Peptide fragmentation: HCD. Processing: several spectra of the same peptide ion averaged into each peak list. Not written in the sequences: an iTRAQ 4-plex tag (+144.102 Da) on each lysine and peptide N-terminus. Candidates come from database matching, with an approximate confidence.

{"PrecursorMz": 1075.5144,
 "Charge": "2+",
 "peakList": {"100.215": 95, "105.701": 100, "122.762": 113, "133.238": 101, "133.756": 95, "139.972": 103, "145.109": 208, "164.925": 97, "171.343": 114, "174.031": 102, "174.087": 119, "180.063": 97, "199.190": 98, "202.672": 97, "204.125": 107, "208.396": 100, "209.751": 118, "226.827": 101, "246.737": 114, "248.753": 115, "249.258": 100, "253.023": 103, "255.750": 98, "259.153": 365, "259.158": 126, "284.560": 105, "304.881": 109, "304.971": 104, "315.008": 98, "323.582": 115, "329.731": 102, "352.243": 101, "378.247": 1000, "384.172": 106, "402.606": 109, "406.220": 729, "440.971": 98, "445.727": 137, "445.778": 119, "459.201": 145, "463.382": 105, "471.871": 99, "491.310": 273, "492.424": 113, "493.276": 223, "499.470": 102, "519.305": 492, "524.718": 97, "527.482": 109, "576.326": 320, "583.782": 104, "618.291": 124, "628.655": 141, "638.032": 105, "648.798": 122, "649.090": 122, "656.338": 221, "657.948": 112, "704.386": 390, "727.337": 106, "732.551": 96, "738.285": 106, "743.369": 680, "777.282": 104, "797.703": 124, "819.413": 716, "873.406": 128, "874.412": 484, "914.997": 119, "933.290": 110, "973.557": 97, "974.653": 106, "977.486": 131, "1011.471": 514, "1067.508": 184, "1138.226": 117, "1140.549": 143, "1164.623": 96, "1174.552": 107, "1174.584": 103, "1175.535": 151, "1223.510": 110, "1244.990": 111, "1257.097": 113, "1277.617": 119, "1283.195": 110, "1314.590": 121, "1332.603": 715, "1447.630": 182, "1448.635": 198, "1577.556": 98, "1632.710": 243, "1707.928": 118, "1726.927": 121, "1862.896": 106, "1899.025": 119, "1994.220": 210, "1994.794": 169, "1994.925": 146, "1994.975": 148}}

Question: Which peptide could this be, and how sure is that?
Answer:
1. NFLGQNGTYHMSYDSK - very high, 99%

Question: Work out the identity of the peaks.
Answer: {"378.247": "y2", "406.220": "b2", "1332.603": "y10", "743.369": "y5", "1011.471": "y7", "519.305": "b3", "874.412": "y6", "704.386": "b5", "259.153": "b1", "576.326": "b4", "491.310": "a3", "493.276": "y3", "656.338": "y4", "145.109": "tag ion", "459.201": "internal GTYH", "1314.590": "y10-18"}

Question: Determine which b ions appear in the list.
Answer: b1, b2, b3, b4 and b5.

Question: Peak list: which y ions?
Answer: y2, y3, y4, y5, y6, y7 and y10.

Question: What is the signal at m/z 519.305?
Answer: The ion b3 gives the peak at m/z 519.305; it corresponds to the first 3 residues (NFL), charge 1+.